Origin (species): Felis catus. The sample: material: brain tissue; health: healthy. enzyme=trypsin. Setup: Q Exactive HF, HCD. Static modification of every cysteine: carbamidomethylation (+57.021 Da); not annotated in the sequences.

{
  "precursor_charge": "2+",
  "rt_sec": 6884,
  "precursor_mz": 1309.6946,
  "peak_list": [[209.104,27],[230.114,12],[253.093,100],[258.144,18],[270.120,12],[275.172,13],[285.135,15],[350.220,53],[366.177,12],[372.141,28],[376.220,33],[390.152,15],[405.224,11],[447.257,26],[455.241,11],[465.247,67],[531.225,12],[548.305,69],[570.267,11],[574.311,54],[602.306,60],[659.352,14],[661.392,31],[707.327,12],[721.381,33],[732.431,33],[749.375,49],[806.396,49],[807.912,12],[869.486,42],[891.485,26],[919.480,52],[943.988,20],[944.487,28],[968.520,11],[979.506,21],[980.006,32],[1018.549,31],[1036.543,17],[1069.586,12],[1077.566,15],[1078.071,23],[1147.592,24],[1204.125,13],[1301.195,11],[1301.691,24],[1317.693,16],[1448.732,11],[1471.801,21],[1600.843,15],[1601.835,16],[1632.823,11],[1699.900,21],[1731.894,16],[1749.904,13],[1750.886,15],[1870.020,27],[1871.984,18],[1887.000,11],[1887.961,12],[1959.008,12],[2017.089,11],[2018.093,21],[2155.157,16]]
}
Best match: VIHDHFGIVEGLMTTVHAITATQK
Match confidence: 99%
Next best: n/a
Elemental formula: C117H188N32O34S; Theoretical neutral mass: 2617.3686 Da; Bond coverage: 17 of 23; Protein: Glyceraldehyde-3-phosphate dehydrogenase (GAPDH, Q9N2D5); Protein's organism: Felis catus; Neutral mass: 2617.375 Da; Stretches of unproven order: V1-H3, G11-L12, T14-V16, Q23-K24
Matched peaks:
253.093	HD internal
548.305	y5
465.247	b4
602.306	b5
574.311	a5
350.220	b3
919.480	b8
749.375	b6
806.396	b7
869.486	y8
732.431	y7
376.220	y3
721.381	a6
980.006	b18^2 M+1
1018.549	b9
661.392	y6
944.487	b17^2 M+1
1870.020	y18
209.104	HA internal
447.257	y4
891.485	a8
1147.592	b10
1301.691	y12
1078.071	y20^2 M+1
979.506	b18^2
2018.093	y19 M+1
1699.900	y16
1471.801	y14
943.988	b17^2
258.144	y2-NH3
1601.835	y15 M+1
1317.693	b12
1731.894	b16-H2O
285.135	HF internal
390.152	HDH internal
1600.843	y15
1077.566	y20^2
659.352	b12^2
275.172	y2
1749.904	b16
366.177	IHD internal
230.114	TQ internal
1448.732	b13
2017.089	y19
455.241	HFGI internal
1632.823	b15-H2O